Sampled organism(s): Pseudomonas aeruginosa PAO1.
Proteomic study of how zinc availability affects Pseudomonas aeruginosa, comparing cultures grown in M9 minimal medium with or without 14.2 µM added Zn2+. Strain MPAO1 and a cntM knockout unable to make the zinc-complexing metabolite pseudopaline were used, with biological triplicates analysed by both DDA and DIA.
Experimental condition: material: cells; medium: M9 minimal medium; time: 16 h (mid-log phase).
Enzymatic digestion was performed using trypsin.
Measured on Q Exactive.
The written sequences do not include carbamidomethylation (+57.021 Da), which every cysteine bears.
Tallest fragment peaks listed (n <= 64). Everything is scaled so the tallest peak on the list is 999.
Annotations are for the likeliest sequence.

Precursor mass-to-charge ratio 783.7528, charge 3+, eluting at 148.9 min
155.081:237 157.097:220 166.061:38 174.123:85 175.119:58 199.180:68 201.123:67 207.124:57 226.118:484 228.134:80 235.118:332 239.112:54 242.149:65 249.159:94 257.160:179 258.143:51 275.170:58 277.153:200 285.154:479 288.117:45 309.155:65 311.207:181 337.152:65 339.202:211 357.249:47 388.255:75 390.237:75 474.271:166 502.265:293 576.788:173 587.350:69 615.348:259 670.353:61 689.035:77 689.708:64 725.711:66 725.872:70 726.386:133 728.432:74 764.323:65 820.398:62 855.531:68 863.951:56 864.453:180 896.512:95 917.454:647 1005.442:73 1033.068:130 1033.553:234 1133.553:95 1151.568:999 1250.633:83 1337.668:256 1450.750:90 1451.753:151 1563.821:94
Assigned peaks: [(275.170, "y2"), (388.255, "y3"), (820.398, "y7"), (917.454, "y8"), (1151.568, "y10"), (1250.633, "y11"), (1337.668, "y12"), (1450.750, "y13"), (725.872, "y13^2+"), (1563.821, "y14"), (863.951, "y15^2+"), (689.035, "y19^3+"), (157.097, "b2"), (285.154, "b3"), (258.143, "y2-17"), (1133.553, "y10-18"), (257.160, "a3"), (155.081, "internal PG"), (201.123, "internal LS"), (207.124, "internal PH-28"), (226.118, "internal QP"), (235.118, "internal PH"), (242.149, "internal LQ"), (249.159, "internal LY-28"), (277.153, "internal LY"), (339.202, "internal PGAL"), (390.237, "internal LYL"), (502.265, "internal PGALY"), (615.348, "internal PGALYL"), (1451.753, "y13 isotope")]
Candidate sequences:
#1 VGQPGALYLLSVPHPTSEDLQK [0.99]
Molecular formula: C106H169N27O33; Precursor mass error: -0.4 ppm; Matched intensity: 72%; Backbone bonds with an ion: 12 of 21; Source protein: Methyltransferase type 11 domain-containing protein (PA5459, Q9HTB1); Protein positions: 151-172; Species: Pseudomonas aeruginosa; Observed mass: 2348.237 Da